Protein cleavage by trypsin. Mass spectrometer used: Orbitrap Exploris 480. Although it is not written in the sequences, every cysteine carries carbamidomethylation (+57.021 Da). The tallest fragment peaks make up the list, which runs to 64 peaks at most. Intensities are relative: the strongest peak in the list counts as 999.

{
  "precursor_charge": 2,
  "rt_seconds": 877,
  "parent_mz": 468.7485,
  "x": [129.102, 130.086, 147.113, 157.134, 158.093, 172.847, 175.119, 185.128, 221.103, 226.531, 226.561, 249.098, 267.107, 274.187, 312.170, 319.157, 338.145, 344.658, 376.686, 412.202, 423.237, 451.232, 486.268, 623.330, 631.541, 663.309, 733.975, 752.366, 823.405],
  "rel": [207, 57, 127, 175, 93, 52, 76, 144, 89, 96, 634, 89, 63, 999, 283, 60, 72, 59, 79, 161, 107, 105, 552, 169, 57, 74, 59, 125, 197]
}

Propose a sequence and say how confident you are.
IAEHPDVR - secure, 99%

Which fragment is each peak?
274.187 y2 | 486.268 y4 | 312.170 y5 2+ | 823.405 y7 | 157.134 a2 | 623.330 y5 | 412.202 y7 2+ | 185.128 b2 | 752.366 y6 | 423.237 a4 | 451.232 b4 | 158.093 y1-NH3 | 249.098 internal EH-H2O | 376.686 y6 2+ | 175.119 y1 | 663.309 b6 | 338.145 internal AEH | 267.107 internal EH